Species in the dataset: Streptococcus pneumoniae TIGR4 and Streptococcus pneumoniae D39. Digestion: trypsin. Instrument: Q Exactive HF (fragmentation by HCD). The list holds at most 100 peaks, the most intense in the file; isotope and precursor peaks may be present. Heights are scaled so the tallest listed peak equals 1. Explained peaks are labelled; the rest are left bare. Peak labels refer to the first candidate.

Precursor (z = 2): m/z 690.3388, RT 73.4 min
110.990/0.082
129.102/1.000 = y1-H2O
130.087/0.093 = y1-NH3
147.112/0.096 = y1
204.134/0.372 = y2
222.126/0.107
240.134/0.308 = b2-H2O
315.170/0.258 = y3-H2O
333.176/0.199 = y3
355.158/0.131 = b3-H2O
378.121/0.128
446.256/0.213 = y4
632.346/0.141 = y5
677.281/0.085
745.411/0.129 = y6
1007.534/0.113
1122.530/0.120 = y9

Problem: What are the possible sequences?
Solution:
1. EKDMMLWLEGK (99%)

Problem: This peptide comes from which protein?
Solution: APH domain protein (SPRM200_1715, A0A2U3RWV2, Streptococcus pneumoniae), residues 60 to 70 (not unique: other genes encoding it, 2).

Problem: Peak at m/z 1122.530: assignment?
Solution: m/z 1122.530 is y9: the last 9 residues (DMMLWLEGK), charge 1+.